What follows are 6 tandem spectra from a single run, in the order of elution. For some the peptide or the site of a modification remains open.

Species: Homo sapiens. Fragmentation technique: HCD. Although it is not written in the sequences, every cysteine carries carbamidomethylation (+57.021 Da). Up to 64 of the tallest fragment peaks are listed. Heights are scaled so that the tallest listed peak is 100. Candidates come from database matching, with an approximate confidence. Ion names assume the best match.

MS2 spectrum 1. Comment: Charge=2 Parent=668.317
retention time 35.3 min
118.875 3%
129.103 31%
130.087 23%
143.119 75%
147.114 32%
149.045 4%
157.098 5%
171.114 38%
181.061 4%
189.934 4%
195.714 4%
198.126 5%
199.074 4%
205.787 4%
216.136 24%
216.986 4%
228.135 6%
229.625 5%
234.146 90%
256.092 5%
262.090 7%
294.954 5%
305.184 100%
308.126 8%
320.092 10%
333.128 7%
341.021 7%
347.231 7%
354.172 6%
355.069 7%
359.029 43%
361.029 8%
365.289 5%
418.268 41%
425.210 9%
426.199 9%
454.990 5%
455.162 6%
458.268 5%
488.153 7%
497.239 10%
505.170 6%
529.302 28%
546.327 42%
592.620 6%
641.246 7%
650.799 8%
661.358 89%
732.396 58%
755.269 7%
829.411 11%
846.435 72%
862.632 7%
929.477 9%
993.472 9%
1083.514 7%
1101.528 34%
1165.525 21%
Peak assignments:
| m/z | ion |
|---|---|
| 147.11 | y_1 |
| 234.15 | y_2 |
| 305.18 | y_3 |
| 418.27 | y_4 |
| 546.33 | y_5 |
| 661.36 | y_6 |
| 732.40 | y_7 |
| 846.44 | y_8 |
| 993.47 | y_9 |
| 497.24 | y_9^2+ |
| 1165.53 | y_11 |
| 171.11 | b_2 |
| 228.14 | b_3 |
| 129.10 | y_1-18 |
| 130.09 | y_1-17 |
| 216.14 | y_2-18 |
| 529.30 | y_5-17 |
| 829.41 | y_8-17 |
| 929.48 | y_9-64 |
| 1101.53 | y_11-64 |
| 426.20 | b_5-64 |
| 143.12 | a_2 |
| 320.09 | int(GDM(ox)) |
Proposed peptide: GLGDM(ox)NADQLASK, probability 99%

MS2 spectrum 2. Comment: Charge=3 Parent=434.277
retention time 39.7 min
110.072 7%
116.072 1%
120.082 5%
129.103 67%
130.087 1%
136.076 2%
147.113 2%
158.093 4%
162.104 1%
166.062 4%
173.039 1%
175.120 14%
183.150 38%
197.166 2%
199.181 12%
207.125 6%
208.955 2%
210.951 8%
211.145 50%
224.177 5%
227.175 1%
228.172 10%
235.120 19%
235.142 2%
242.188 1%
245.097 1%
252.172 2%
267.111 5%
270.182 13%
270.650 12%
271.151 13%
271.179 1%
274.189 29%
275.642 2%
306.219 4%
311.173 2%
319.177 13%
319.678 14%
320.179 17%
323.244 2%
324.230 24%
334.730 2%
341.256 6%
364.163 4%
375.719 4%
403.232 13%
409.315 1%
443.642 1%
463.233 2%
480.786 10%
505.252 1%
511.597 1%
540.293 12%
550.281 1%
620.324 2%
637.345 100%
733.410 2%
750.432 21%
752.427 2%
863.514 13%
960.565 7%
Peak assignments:
| m/z | ion |
|---|---|
| 175.12 | y_1 |
| 274.19 | y_2 |
| 403.23 | y_3 |
| 540.29 | y_4 |
| 270.65 | y_4^2+ |
| 637.35 | y_5 |
| 319.18 | y_5^2+ |
| 750.43 | y_6 |
| 375.72 | y_6^2+ |
| 863.51 | y_7 |
| 960.57 | y_8 |
| 480.79 | y_8^2+ |
| 228.17 | b_2 |
| 341.26 | b_3 |
| 158.09 | y_1-17 |
| 620.32 | y_5-17 |
| 733.41 | y_6-17 |
| 211.15 | b_2-17 |
| 323.24 | b_3-18 |
| 324.23 | b_3-17 |
| 199.18 | int(LL-28) |
| 207.13 | int(PH-28) |
| 227.18 | int(LL) |
| 235.12 | int(PH) |
| 242.19 | int(KL) |
| 267.11 | int(HE) |
| 364.16 | int(PHE) |
| 463.23 | int(PHEV) |
| 110.07 | imm(H) |
Proposed peptide: VKLPLLPHEVR, probability 98%

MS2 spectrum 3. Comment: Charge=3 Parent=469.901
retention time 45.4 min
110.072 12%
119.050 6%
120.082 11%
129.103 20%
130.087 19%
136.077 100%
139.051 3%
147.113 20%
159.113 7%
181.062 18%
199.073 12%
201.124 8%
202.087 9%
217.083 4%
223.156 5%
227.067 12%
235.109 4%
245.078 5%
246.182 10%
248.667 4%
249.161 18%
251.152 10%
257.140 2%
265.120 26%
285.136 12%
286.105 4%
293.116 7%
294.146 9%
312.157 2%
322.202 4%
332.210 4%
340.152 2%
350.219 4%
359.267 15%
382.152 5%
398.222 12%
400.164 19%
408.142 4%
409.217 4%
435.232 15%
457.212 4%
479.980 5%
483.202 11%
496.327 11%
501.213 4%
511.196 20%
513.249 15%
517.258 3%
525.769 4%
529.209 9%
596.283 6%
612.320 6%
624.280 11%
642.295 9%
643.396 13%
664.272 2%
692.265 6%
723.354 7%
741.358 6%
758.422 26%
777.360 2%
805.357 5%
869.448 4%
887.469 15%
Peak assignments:
| m/z | ion |
|---|---|
| 147.11 | y_1 |
| 246.18 | y_2 |
| 359.27 | y_3 |
| 496.33 | y_4 |
| 248.67 | y_4^2+ |
| 643.40 | y_5 |
| 322.20 | y_5^2+ |
| 758.42 | y_6 |
| 887.47 | y_7 |
| 525.77 | y_8^2+ |
| 245.08 | b_2 |
| 129.10 | y_1-18 |
| 130.09 | y_1-17 |
| 869.45 | y_7-18 |
| 435.23 | y_7-18^2+ |
| 517.26 | y_8-17^2+ |
| 227.07 | b_2-18 |
| 340.15 | b_3-18 |
| 217.08 | a_2 |
| 223.16 | int(HI-28) |
| 251.15 | int(HI) |
| 257.14 | int(FH-28) |
| 265.12 | int(YE-28) |
| 285.14 | int(FH) |
| 293.12 | int(YE) |
| 350.22 | int(HIV) |
| 398.22 | int(FHI) |
| 400.16 | int(DFH) |
| 408.14 | int(YED) |
| 513.25 | int(DFHI) |
| 529.21 | int(EDFH) |
| 110.07 | imm(H) |
| 120.08 | imm(F) |
| 136.08 | imm(Y) |
Proposed peptide: EDLYEDFHIVK, probability 99%

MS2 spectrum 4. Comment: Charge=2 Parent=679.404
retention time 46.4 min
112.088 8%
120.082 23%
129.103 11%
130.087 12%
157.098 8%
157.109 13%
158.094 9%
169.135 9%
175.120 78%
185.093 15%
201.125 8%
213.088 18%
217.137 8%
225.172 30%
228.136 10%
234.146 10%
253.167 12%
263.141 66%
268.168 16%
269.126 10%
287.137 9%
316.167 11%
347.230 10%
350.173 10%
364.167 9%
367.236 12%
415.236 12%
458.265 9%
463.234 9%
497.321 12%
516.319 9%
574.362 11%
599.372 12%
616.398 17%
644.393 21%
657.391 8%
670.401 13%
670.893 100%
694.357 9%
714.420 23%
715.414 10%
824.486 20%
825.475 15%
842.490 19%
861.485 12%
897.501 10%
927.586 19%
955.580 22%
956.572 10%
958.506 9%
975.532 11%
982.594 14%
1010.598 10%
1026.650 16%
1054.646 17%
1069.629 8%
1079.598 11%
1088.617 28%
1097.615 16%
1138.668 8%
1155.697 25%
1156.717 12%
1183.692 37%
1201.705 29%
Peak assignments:
| m/z | ion |
|---|---|
| 175.12 | y_1 |
| 516.32 | y_4 |
| 714.42 | y_6 |
| 861.49 | y_7 |
| 975.53 | y_8 |
| 1088.62 | y_9 |
| 1201.71 | y_10 |
| 497.32 | b_4 |
| 644.39 | b_5 |
| 842.49 | b_7 |
| 955.58 | b_8 |
| 1054.65 | b_9 |
| 1183.69 | b_10 |
| 157.11 | y_1-18 |
| 158.09 | y_1-17 |
| 287.14 | y_2-17 |
| 958.51 | y_8-17 |
| 253.17 | b_2-17 |
| 824.49 | b_7-18 |
| 825.48 | b_7-17 |
| 616.40 | a_5 |
| 927.59 | a_8 |
| 1026.65 | a_9 |
| 1155.70 | a_10 |
| 670.40 | p-18^2+ |
| 670.89 | p-17^2+ |
| 228.14 | int(LN) |
| 112.09 | imm(R-17) |
| 120.08 | imm(F) |
Proposed peptide: RLLNFPTIVER, probability 99%

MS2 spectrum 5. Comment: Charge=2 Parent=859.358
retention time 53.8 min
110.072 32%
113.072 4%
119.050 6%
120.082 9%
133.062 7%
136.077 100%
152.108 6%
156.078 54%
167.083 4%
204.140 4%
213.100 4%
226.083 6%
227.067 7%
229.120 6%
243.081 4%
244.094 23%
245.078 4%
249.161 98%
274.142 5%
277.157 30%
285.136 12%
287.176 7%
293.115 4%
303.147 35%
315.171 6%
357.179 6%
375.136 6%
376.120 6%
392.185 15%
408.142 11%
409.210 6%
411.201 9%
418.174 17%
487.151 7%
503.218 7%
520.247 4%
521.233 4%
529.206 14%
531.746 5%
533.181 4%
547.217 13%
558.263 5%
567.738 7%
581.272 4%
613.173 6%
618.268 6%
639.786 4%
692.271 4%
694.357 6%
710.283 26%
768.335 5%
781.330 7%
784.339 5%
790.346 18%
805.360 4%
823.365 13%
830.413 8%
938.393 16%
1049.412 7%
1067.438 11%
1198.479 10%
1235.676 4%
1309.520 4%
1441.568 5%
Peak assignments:
| m/z | ion |
|---|---|
| 156.08 | y_1 |
| 303.15 | y_2 |
| 418.17 | y_3 |
| 547.22 | y_4 |
| 710.28 | y_5 |
| 823.37 | y_6 |
| 938.39 | y_7 |
| 1067.44 | y_8 |
| 1198.48 | y_9 |
| 1441.57 | y_11 |
| 277.16 | b_2 |
| 392.19 | b_3 |
| 520.25 | b_4 |
| 285.14 | y_2-18 |
| 529.21 | y_4-18 |
| 692.27 | y_5-18 |
| 805.36 | y_6-18 |
| 1309.52 | y_10-17 |
| 503.22 | b_4-17 |
| 249.16 | a_2 |
| 227.07 | int(ED-18) |
| 229.12 | int(LD) |
| 244.09 | int(DQ) |
| 245.08 | int(ED) |
| 293.12 | int(YE) |
| 357.18 | int(LDQ) |
| 375.14 | int(DQM) |
| 376.12 | int(MED) |
| 408.14 | int(YED) |
| 110.07 | imm(H) |
| 120.08 | imm(F) |
| 136.08 | imm(Y) |
Proposed peptide: YLDQMEDLYEDFH, probability 99%

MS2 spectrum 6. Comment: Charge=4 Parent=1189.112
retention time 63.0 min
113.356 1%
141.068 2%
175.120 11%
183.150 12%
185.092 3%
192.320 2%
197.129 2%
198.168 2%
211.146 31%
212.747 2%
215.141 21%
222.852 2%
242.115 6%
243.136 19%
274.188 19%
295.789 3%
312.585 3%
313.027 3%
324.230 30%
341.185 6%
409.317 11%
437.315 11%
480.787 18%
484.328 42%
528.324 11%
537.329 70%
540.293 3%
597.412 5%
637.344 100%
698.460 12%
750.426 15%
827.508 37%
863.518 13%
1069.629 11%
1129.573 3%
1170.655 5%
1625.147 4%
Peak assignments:
| m/z | ion |
|---|---|
| 175.12 | y_1 |
| 274.19 | y_2 |
| 540.29 | y_4 |
| 637.34 | y_5 |
| 750.43 | y_6 |
| 863.52 | y_7 |
| 480.79 | y_8^2+ |
| 537.33 | y_9^2+ |
| 528.32 | y_9-18^2+ |
| 183.15 | int(LP-28) |
| 211.15 | int(LP) |
| 324.23 | int(LPL) |
| 437.32 | int(LPLL) |
Proposed peptide: CKMCEARHKIQAKYLDQMEDLYEDFHIVKLPLLPHEVR, probability 60%